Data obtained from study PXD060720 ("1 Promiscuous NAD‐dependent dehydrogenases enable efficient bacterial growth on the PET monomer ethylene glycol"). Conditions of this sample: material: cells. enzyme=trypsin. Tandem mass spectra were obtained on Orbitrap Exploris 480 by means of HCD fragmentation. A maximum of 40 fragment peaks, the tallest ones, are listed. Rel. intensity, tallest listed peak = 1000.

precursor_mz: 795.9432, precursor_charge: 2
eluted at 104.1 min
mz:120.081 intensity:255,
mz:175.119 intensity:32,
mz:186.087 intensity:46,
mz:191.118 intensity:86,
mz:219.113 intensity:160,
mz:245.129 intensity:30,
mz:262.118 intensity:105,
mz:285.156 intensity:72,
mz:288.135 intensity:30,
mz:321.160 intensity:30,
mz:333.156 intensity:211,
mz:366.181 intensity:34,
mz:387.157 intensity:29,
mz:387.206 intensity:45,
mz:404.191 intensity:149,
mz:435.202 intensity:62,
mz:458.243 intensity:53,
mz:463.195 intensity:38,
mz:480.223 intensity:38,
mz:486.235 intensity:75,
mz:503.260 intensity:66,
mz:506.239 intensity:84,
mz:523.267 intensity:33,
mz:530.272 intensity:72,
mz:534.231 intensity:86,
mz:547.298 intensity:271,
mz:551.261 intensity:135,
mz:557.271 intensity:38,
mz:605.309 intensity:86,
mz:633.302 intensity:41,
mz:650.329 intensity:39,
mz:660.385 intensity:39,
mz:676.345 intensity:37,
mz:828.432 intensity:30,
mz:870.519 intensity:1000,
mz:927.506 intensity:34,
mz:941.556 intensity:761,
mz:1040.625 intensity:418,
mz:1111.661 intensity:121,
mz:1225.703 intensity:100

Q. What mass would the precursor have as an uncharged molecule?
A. Take the m/z, subtract 1.00728, multiply what remains by 2, and you get 1589.872 Da.

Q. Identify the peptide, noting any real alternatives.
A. FAFNAVAPLLPGFAR (firm)

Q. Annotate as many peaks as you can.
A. 175.119 y1, 547.298 y5, 660.385 y6, 870.519 y8, 941.556 y9, 1040.625 y10, 1111.661 y11, 1225.703 y12, 219.113 b2, 366.181 b3, 480.223 b4, 551.261 b5, 650.329 b6, 530.272 y5-NH3, 463.195 b4-NH3, 534.231 b5-NH3, 633.302 b6-NH3, 191.118 a2, 523.267 a5, 186.087 internal NA, 262.118 internal FN, 285.156 internal NAV, 333.156 internal AFN, 404.191 internal AFNA, 120.081 imm. F

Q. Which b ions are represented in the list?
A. b2, b3, b4, b5 and b6.

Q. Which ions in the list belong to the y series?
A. y1, y5, y6, y8, y9, y10, y11 and y12.

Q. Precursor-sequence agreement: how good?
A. That is an error of 0.0 ppm, since the calculated m/z is 795.9432.

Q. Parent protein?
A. Protein-L-isoaspartate O-methyltransferase (Pden_2726, A1B5L6), residues 197 to 211.